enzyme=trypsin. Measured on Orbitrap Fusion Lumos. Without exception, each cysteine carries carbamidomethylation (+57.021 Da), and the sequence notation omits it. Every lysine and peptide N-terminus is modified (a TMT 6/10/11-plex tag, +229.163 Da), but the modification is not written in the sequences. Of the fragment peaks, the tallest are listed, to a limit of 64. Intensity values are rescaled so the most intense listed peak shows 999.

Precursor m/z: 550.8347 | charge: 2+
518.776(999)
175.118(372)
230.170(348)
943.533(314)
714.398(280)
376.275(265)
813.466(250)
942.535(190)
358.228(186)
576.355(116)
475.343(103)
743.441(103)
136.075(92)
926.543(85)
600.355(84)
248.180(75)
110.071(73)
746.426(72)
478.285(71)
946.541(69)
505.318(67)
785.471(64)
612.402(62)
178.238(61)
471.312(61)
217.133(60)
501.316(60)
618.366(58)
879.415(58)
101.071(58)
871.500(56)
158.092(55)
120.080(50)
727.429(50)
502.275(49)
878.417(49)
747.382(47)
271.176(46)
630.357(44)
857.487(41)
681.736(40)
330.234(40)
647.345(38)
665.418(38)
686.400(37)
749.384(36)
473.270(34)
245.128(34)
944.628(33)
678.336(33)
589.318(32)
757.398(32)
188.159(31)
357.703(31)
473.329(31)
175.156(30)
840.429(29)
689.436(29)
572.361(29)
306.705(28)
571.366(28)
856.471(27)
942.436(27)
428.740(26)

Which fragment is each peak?
175.12 = y1+ +R, 501.32 = y4+ +NVL, 630.36 = y5+ +E, 743.44 = y6+ +I, 358.23 = b1+ +Q, 471.31 = b2+ +I, 600.36 = b3+ +E, 714.40 = b4+ +N, 813.47 = b5+ +V, 926.54 = b6+ +L, 158.09 = y1-NH3+, 271.18 = y2-NH3+, 330.23 = a1+, 572.36 = a3+, 686.40 = a4+, 785.47 = a5+, 101.07 = imm(Q), 230.17 = tag ion

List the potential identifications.
QIENVLR
ID confidence: very strong

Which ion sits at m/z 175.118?
Ion: y1+. m/z: 175.118. Corresponds to the last residue (R), charge 1+.

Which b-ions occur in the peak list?
b1, b2, b3, b4, b5 and b6.

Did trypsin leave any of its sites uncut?
No missed cleavages.